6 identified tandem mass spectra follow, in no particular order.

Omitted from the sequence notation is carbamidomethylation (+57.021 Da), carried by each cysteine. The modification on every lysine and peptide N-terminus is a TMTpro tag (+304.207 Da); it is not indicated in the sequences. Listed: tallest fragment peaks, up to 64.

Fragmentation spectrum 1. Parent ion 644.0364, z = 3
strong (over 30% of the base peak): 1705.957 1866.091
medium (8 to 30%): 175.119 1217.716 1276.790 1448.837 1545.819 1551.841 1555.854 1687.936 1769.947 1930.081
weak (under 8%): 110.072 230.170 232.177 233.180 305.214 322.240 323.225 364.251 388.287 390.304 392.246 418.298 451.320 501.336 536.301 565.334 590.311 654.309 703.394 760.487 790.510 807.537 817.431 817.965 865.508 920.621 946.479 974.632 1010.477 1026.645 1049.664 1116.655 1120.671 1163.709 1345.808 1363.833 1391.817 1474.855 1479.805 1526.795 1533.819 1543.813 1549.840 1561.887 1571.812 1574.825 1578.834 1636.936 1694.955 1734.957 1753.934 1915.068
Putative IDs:
  SM(ox)DLNELSLKR, 90%
Modified residues: oxidation on M2
Chemical formula: C70[13C]14H146N18[15N]4O26S
Order taken from the database: S8-K10
Labelled peaks: 1276.79 [y8], 175.12 [y1], 1930.08 [parent], 590.31 [b3-CH4SO], 920.62 [y5], 305.21 [intact tag], 1163.71 [y7], 946.48 [b6-CH4SO], 364.25 [a1], 654.31 [b3], 790.51 [y4-NH3], 807.54 [y4], 392.25 [b1], 1391.82 [y9], 1474.86 [y10-CH4SO], 703.39 [b4-CH4SO], 1049.66 [y6], 1010.48 [b6]

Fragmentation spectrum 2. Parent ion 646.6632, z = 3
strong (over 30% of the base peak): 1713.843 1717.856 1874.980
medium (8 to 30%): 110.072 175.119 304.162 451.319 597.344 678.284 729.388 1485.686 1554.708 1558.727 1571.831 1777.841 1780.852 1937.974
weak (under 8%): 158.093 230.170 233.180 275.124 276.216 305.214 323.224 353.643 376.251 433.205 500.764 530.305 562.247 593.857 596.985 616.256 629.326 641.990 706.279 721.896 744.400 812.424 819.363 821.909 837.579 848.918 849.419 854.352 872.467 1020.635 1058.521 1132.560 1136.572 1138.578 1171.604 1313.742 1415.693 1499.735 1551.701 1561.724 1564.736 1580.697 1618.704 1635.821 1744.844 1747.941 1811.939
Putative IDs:
  AM(ox)KEYEEEER, 90%
Modified residues: oxidation on M2
Chemical formula: C70[13C]14H134N16[15N]4O29S
Order taken from the database: K3-E4, Y5-E6
Labelled peaks: 175.12 [y1], 1937.97 [parent], 304.16 [y2], 305.21 [intact tag], 562.25 [y4], 854.35 [y6], 376.25 [b1], 1415.69 [y8], 433.21 [y3], 158.09 [y1-NH3], 1020.64 [b4-CH4SO]

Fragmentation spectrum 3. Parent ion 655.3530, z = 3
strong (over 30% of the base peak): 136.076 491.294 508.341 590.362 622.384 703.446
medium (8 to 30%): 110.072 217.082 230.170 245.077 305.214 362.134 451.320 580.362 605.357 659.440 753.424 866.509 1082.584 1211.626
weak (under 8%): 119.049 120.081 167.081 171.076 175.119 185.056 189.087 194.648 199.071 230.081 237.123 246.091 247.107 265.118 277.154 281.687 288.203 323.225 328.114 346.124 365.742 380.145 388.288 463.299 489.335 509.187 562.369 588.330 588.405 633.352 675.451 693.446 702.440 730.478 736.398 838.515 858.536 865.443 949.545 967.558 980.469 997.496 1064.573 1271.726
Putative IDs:
  WVIYTDEMNGK, 99%
Modified residues: only the fixed ones
Chemical formula: C77[13C]14H140N16[15N]4O25S
Order taken from the database: none
Labelled peaks: 703.45 [b3], 590.36 [b2], 136.08 [imm. Y], 508.34 [y2], 622.38 [y3], 491.29 [b1], 866.51 [b4], 451.32 [y1], 605.36 [y3-NH3], 217.08 [internal TD], 1082.58 [b6], 305.21 [intact tag], 245.08 [internal DE], 753.42 [y4], 1211.63 [b7], 362.13 [internal YTD-H2O], 463.30 [a1], 247.11 [internal YT-H2O], 346.12 [internal TDE], 736.40 [y4-NH3], 380.15 [internal YTD], 562.37 [a2], 675.45 [a3], 967.56 [b5], 265.12 [internal YT], 838.52 [a4], 949.55 [b5-H2O], 237.12 [internal YT-CO], 1064.57 [b6-H2O], 189.09 [internal TD-CO], 865.44 [y5-NH3], 246.09 [internal MN], 199.07 [internal TD-H2O], 328.11 [internal TDE-H2O], 980.47 [y6-NH3], 509.19 [internal YTDE], 277.15 [internal IY], 997.50 [y6]

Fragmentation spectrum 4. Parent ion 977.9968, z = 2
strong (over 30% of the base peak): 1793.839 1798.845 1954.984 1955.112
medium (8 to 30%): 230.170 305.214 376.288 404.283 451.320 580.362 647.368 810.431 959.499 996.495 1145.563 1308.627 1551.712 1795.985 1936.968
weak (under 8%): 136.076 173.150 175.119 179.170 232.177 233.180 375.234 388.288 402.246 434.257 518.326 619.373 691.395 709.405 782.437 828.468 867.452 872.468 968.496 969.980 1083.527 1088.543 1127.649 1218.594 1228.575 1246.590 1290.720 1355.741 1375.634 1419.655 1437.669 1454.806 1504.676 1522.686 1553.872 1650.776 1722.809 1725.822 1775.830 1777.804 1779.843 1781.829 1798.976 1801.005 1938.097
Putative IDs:
  VNEYGESYEEK, 99%
Modified residues: only the fixed ones
Chemical formula: C74[13C]14H133N15[15N]4O30
Order taken from the database: none
Labelled peaks: 1954.98 [parent], 404.28 [b1], 451.32 [y1], 647.37 [b3], 1145.56 [y7], 959.50 [y5], 305.21 [intact tag], 996.50 [b6], 1551.71 [y10], 810.43 [b4], 580.36 [y2], 1308.63 [y8], 376.29 [a1], 709.41 [y3], 1375.63 [b9], 1504.68 [b10], 518.33 [b2], 872.47 [y4], 1083.53 [b7], 782.44 [a4], 1246.59 [b8], 867.45 [b5], 1437.67 [y9], 1088.54 [y6], 619.37 [a3], 1228.58 [b8-H2O], 968.50 [a6], 1419.66 [y9-H2O], 691.40 [y3-H2O], 1218.59 [a8], 136.08 [imm. Y]

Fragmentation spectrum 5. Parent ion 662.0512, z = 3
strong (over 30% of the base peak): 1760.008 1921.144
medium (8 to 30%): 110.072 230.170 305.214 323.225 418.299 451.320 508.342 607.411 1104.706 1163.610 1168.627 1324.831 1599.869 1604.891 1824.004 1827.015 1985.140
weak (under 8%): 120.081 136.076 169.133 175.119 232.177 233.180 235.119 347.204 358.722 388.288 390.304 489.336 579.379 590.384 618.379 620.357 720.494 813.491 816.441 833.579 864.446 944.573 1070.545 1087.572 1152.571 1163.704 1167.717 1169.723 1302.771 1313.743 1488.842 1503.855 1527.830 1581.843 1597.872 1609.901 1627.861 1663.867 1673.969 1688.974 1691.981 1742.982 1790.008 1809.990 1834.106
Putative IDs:
  LAEM(ox)DRDLIVGK, 90%
Modified residues: oxidation on M4
Chemical formula: C74[13C]14H152N18[15N]4O26S
Order taken from the database: M4-D5, R6-D7
Labelled peaks: 451.32 [y1], 508.34 [y2], 305.21 [intact tag], 418.30 [b1], 607.41 [y3], 1104.71 [y7], 618.38 [b3], 489.34 [b2], 1087.57 [b7-CH4SO], 390.30 [a1], 1313.74 [b9-CH4SO], 590.38 [a3], 816.44 [b5-CH4SO], 720.49 [y4], 1302.77 [y9-CH4SO], 833.58 [y5]

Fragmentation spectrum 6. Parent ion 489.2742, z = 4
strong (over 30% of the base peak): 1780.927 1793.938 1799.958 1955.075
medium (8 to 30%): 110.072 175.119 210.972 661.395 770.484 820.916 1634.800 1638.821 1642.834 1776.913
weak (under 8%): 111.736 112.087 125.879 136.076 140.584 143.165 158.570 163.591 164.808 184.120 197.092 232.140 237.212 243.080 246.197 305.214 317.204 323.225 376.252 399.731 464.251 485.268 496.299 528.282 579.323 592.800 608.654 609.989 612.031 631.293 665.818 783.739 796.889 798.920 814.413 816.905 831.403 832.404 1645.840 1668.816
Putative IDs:
  RAEHEQEYKR, 90%
Modified residues: only the fixed ones
Chemical formula: C72[13C]14H138N22[15N]4O25
Order taken from the database: R1-E3, Y8-K9
Labelled peaks: 110.07 [imm. H], 175.12 [y1], 661.40 [b3], 770.48 [y3], 136.08 [imm. Y], 528.28 [b6++], 305.21 [intact tag], 112.09 [imm. R-NH3], 464.25 [b5++], 592.80 [b7++], 399.73 [b4++], 665.82 [b8-NH3++]

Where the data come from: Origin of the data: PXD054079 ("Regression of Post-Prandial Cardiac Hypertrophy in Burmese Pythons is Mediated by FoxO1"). The sample material stems from Python bivittatus. The digest was prepared with trypsin. Acquisition was done on Q Exactive HF-X. Peaks come from MaxQuant's processed lists, in which most multiply charged fragments are given as 1+.